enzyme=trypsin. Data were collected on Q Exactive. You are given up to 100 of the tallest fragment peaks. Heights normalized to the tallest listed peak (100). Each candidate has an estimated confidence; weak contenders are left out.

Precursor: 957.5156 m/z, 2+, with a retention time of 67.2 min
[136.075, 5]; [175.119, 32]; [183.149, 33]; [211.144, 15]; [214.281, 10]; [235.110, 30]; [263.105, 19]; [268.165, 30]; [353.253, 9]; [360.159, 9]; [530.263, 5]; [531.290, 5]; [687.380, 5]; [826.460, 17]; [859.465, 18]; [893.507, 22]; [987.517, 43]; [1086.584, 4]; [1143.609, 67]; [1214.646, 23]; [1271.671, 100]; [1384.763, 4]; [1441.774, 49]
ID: M[Dioxidation]VPIGLGAGVQTAGVEINR (confidence 85%)
Mods: dioxidation on M1
Error: +6.6 ppm
Cleavages seen: 13 of 18
Fragment assignments: [(1271.671, "y13"), (1143.609, "y11"), (1441.774, "y15"), (987.517, "y9"), (183.149, "internal PI-28"), (175.119, "y1"), (268.165, "internal PIG"), (235.110, "a2"), (1214.646, "y12"), (263.105, "b2"), (859.465, "y8"), (826.460, "y17^2"), (211.144, "internal PI"), (360.159, "b3"), (530.263, "b5"), (531.290, "y4"), (687.380, "y6"), (1384.763, "y14"), (1086.584, "y10")]